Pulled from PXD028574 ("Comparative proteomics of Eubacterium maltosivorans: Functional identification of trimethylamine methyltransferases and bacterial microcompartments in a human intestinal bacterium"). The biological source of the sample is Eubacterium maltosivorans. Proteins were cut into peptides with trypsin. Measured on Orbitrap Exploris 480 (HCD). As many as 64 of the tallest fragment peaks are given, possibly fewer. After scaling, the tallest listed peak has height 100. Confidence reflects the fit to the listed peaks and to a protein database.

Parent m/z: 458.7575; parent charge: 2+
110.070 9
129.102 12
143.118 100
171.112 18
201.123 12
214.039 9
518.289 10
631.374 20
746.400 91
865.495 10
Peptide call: GIDINEKK (good)
Mods: none; Formula: C39H69N11O14; Precursor mass error: -2.3 ppm; Bonds covered: 3 of 7; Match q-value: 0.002; Protein: Trimethylamine methyltransferase (CPZ25_014370, A0A4P9CC87); Species: Eubacterium maltosivorans; Neutral mass: 915.500 Da
Fragment annotation:
518.289,y4
631.374,y5
746.400,y6
171.112,b2
129.102,y1-H2O
143.118,a2